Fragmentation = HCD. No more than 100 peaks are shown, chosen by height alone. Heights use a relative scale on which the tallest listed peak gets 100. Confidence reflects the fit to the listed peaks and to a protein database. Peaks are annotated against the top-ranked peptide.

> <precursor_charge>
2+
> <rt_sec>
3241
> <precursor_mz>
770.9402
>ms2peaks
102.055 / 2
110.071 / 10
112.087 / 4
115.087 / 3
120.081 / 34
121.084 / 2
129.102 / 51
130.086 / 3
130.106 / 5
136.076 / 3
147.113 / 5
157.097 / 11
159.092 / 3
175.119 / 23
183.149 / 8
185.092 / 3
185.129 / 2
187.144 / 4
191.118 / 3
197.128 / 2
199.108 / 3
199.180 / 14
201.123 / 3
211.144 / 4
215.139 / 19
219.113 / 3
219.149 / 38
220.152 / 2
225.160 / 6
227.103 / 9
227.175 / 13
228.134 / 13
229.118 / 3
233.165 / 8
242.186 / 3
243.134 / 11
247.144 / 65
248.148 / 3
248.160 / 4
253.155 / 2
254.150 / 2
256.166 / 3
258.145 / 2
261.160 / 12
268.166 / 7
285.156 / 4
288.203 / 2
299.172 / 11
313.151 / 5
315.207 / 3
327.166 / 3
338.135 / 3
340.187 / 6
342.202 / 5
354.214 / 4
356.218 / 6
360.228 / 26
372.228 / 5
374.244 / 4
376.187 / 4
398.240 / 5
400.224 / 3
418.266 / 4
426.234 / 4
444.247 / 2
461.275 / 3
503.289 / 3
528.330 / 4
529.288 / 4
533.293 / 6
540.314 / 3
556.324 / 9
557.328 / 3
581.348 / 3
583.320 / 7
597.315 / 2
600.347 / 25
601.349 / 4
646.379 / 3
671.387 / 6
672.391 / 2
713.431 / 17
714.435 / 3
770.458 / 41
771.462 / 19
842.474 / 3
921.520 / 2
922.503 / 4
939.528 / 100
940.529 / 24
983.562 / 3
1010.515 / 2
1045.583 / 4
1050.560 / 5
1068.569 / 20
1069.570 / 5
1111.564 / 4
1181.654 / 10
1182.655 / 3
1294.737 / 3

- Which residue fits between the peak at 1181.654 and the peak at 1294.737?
  The spacing of 113.083 matches leucine or isoleucine (L/I), whose residue mass is 113.084.

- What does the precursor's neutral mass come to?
  The expression (m/z − 1.00728) × 2 evaluates to 1539.866 Da.

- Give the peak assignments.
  [(102.055, "imm. E"), (112.087, "imm. R-NH3"), (120.081, "imm. F"), (121.084, "imm. F isotope"), (175.119, "y1"), (183.149, "LP-CO internal"), (185.129, "AL internal"), (199.108, "EP-CO internal"), (199.180, "LL-CO internal"), (211.144, "LP internal"), (215.139, "LE-CO internal"), (219.149, "a2"), (220.152, "a2 isotope"), (227.103, "EP internal"), (227.175, "LL internal"), (233.165, "FL-CO internal"), (243.134, "LE internal"), (247.144, "b2"), (248.148, "b2 isotope"), (261.160, "FL internal"), (268.166, "LPG internal"), (288.203, "y2"), (313.151, "PGSA internal"), (340.187, "LEP internal"), (356.218, "LLE internal"), (360.228, "b3"), (374.244, "FLL internal"), (426.234, "PGSAL internal"), (503.289, "y5"), (583.320, "y6-NH3"), (600.347, "y6"), (601.349, "y6 isotope"), (713.431, "y7"), (714.435, "y7 isotope"), (842.474, "y8"), (921.520, "y9-H2O"), (922.503, "y9-NH3"), (939.528, "y9"), (940.529, "y9 isotope"), (1050.560, "y10-H2O"), (1068.569, "y10"), (1069.570, "y10 isotope"), (1181.654, "y11"), (1182.655, "y11 isotope"), (1294.737, "y12")]

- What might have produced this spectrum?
  1. VFLLEPELPGSALR	confident

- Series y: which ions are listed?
  y1, y2, y5, y6, y7, y8, y9, y10, y11 and y12.